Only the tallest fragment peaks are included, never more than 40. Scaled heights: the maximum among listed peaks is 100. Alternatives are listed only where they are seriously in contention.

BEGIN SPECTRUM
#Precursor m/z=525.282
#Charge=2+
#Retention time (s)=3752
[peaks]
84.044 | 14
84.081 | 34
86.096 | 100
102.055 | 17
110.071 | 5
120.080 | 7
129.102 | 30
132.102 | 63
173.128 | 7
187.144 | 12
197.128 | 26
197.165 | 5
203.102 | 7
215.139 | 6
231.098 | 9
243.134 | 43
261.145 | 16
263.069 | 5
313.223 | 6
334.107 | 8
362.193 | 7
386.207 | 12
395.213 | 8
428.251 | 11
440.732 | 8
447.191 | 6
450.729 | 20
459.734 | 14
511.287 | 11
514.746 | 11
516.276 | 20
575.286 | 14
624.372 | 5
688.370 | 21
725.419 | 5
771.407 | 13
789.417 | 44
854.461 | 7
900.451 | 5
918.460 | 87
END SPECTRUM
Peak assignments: 84.04 = immonium E-18; 84.08 = immonium K-17; 86.10 = immonium L/I; 102.06 = immonium E; 132.10 = y1; 187.14 = int. LT-28; 197.13 = int. LT-18; 203.10 = int. TE-28; 215.14 = int. LT; 231.10 = int. TE; 243.13 = y2-18; 261.15 = y2; 263.07 = int. DM[Oxidation]; 313.22 = b3; 334.11 = int. ADM[Oxidation]; 362.19 = y3; 386.21 = b7-18^2; 395.21 = b7^2; 428.25 = b4; 447.19 = int. LADM[Oxidation]; 450.73 = b8-18^2; 459.73 = b8^2; 511.29 = b5-64; 516.28 = precursor-18^2; 575.29 = b5; 624.37 = b6-64; 688.37 = b6; 725.42 = b7-64; 771.41 = b7-18; 789.42 = b7; 854.46 = b8-64; 900.45 = b8-18; 918.46 = b8
Top hit: KLADM[Oxidation]LTEI
Confidence: confident, 99%
PTMs: oxidation on M5
Molecular formula: C45H80N10O16S
Bonds covered: 6 of 8
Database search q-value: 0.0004
Species: Homo sapiens
Neutral mass: 1048.549 Da
Stretches of unproven order: K1-A3

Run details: The biological source of the sample is Homo sapiens. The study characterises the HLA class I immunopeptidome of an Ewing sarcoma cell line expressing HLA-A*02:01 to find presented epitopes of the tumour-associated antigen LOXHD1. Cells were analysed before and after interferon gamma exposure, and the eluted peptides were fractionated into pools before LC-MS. Recorded for this sample: run type: fraction series; strain: SK-N-MC expressing HLA-A*02:01; material: cells; health: Ewing sarcoma; treatment: interferon gamma; dose: 100 IU/mL; time: 24 h; extract: HLA class I peptides (bb7.2 immunoprecipitation); fraction: 7. Take into account that no protease digestion was applied to these peptides. Acquisition: HCD on Orbitrap Fusion.